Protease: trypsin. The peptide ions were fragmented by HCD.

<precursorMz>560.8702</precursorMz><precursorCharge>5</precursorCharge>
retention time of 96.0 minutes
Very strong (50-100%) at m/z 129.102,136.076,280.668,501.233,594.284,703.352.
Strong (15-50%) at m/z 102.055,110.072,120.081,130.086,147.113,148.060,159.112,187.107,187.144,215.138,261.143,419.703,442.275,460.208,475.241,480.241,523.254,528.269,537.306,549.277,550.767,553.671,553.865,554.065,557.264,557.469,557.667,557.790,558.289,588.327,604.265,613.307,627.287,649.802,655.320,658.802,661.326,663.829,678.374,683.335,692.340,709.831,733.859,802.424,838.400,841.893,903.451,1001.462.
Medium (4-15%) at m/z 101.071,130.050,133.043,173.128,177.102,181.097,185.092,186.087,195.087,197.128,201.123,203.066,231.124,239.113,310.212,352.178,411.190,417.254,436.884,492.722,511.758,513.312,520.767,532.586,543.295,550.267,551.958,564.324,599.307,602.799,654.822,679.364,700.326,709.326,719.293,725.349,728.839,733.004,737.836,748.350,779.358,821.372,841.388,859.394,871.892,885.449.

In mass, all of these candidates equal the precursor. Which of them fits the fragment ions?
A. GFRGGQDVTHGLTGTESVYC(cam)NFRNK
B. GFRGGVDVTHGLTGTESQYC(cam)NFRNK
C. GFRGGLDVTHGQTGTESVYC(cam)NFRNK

Choose C, GFRGGLDVTHGQTGTESVYC(cam)NFRNK. Match counts for b and y ions: 17 for A, 10 for B and 23 for C.

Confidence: 0.99
Peak labels: 101.071 (imm(Q)), 102.055 (imm(E)), 110.072 (imm(H)), 120.081 (imm(F)), 129.102 (y1-H2O), 130.086 (y1-NH3), 133.043 (imm(C(cam))), 136.076 (imm(Y)), 147.113 (y1), 159.112 (int. SV-CO), 173.128 (int. VT-CO), 177.102 (a2), 186.087 (int. GQ), 187.107 (int. SV), 195.087 (int. HG), 201.123 (int. VT), 239.113 (int. TH), 352.178 (b7++), 411.190 (y6-NH3++), 417.254 (y3), 419.703 (y6++), 475.241 (b5), 492.722 (y7-NH3++), 501.233 (y7++), 511.758 (b10-H2O++), 520.767 (b10++), 549.277 (b11++), 550.767 (y8++), 557.264 (precursor-H2O^5), 557.469 (precursor-NH3^5), 557.667 (precursor-NH3^5 isotope), 564.324 (y4), 588.327 (b6), 594.284 (y9++), 613.307 (b12++), 649.802 (y10-H2O++), 654.822 (b13-H2O++), 655.320 (b13-NH3++), 658.802 (y10++), 663.829 (b13++), 678.374 (y5), 683.335 (b14-H2O++), 692.340 (b14++), 700.326 (y11-H2O++), 703.352 (b7), 709.326 (y11++), 709.831 (y11++ isotope), 728.839 (y12-H2O++), 733.859 (b15-H2O++), 737.836 (y12++), 779.358 (y13-H2O++), 802.424 (b8), 821.372 (y6-NH3), 838.400 (y6), 841.893 (b17-H2O++), 871.892 (y15-H2O++), 885.449 (b9-H2O), 1001.462 (y7)